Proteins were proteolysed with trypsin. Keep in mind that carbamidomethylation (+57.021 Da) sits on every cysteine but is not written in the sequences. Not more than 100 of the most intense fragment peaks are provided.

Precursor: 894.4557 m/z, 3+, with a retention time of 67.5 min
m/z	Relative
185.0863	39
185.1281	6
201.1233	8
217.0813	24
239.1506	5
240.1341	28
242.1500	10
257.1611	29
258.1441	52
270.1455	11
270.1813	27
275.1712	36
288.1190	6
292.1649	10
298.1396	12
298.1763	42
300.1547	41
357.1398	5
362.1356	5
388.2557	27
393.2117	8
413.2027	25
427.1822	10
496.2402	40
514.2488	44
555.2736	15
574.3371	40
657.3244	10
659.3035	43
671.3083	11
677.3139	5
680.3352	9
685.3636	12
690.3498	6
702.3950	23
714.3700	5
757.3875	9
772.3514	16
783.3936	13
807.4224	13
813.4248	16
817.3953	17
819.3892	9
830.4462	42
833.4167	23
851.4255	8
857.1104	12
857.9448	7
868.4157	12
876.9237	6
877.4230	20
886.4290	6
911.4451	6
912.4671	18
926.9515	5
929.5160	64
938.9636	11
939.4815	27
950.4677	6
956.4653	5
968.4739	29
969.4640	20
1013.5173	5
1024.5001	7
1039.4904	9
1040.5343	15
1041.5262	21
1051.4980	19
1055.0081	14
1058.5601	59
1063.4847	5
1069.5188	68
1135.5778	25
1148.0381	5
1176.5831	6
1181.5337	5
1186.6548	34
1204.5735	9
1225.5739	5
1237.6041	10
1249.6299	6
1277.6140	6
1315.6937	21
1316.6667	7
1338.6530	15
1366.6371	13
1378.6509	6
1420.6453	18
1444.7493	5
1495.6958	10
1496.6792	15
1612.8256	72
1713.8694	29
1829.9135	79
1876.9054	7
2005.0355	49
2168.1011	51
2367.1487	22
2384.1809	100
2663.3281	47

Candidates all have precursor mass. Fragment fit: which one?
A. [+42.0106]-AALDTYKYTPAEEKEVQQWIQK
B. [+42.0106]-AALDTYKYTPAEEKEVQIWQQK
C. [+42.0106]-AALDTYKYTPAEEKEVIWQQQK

Option A.

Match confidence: secure
Fragment ions:
275.1712,y2
388.2557,y3
574.3371,y4
702.3950,y5
830.4462,y6
929.5160,y7
1058.5601,y8
1186.6548,y9
1315.6937,y10
1444.7493,y11
1612.8256,y13
1713.8694,y14
938.9636,y15(2+)
2005.0355,y16
2168.1011,y17
2384.1809,y19
298.1763,b3
413.2027,b4
514.2488,b5
677.3139,b6
968.4739,b8
1069.5188,b9
1237.6041,b11
1366.6371,b12
1495.6958,b13
876.9237,b15(2+)
257.1611,y2-18
258.1441,y2-17
685.3636,y5-17
813.4248,y6-17
1040.5343,y8-18
1041.5262,y8-17
714.3700,y11-17(2+)
2367.1487,y19-17
496.2402,b5-18
659.3035,b6-18
950.4677,b8-18
1051.4980,b9-18
868.4157,b15-17(2+)
270.1813,a3
1338.6530,a12
185.1281,int(AL)
217.0813,int(DT)
242.1500,int(IQ)
270.1455,int(TPA)
292.1649,int(YK)
298.1396,int(PAE)
300.1547,int(ALD)
393.2117,int(TYK)
427.1822,int(PAEE)
555.2736,int(PAEEK)